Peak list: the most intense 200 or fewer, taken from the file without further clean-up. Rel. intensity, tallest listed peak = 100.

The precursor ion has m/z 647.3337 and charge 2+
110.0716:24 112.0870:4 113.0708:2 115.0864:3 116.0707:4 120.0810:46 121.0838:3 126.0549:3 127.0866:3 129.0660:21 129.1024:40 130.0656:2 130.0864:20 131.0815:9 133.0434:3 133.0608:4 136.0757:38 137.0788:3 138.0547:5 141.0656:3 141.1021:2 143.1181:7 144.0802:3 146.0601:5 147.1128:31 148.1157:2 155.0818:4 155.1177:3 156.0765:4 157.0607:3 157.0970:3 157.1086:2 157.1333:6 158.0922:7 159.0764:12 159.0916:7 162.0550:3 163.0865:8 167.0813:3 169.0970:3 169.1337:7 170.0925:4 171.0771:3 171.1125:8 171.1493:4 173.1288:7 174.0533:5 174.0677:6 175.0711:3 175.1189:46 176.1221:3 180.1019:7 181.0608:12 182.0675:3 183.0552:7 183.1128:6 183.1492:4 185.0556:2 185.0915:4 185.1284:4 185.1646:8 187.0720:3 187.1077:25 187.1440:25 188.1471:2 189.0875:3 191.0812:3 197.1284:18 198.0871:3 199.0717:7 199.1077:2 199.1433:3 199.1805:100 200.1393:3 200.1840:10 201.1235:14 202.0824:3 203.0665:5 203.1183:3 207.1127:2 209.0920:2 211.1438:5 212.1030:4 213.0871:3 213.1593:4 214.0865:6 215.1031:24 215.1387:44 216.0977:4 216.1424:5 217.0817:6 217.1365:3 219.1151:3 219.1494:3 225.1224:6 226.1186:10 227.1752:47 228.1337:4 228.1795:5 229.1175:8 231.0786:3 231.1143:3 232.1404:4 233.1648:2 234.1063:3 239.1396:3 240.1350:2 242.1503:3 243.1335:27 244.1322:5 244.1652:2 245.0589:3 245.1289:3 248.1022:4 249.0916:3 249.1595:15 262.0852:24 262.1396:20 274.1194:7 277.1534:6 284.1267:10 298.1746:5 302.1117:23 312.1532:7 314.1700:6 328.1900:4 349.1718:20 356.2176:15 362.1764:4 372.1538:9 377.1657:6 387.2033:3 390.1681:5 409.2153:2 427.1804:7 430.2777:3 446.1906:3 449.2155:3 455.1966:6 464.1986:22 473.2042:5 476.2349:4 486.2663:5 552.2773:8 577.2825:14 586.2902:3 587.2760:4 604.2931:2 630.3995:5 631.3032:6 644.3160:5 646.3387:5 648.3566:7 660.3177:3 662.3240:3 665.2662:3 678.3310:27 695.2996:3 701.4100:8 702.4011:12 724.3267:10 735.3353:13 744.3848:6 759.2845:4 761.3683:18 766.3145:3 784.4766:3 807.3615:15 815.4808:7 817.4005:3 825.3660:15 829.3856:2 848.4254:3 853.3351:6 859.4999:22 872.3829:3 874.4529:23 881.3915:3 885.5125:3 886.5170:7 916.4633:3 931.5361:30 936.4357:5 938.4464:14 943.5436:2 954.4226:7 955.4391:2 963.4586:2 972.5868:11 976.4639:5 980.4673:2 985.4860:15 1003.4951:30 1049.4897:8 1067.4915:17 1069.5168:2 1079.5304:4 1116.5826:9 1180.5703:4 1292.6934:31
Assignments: y1-H2O 129.1024, y1-NH3 130.0864, y1 147.1128, y1 M+1 148.1157, a2 199.1805, a2 M+1 200.1840, b2 227.1752, b2 M+1 228.1795, y2-H2O 244.1322, y2 262.1396, y3 349.1718, b3 356.2176, int(LM(+15.99)T) 362.1764, int(ELM(+15.99)) 390.1681, y4-H2O 446.1906, y4 464.1986, y5 577.2825, y6-H2O 660.3177, y6 678.3310, y7-CH4SO 761.3683, y7-H2O 807.3615, y7 825.3660, y8-CH4SO 874.4529, y8 938.4464, y9-CH4SO 1003.4951, y9-H2O 1049.4897, y9 1067.4915, y10-CH4SO 1116.5826, y10 1180.5703
Putative IDs:
1. ILELM(+15.99)TLDSDK | 0.99
Chemical formula: C55H96N12O21S
Error: -0.4 ppm
Protein: SFRICE_014381 (LOC118264435, A0A2H1WTJ1)
Position in protein: 558-568
Precursor neutral mass: 1292.653 Da

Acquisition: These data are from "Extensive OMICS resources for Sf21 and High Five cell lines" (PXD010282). Species in the dataset: Spodoptera frugiperda and Trichoplusia ni. Cleaved with trypsin. Note that fragments of known charge are reported as if singly charged.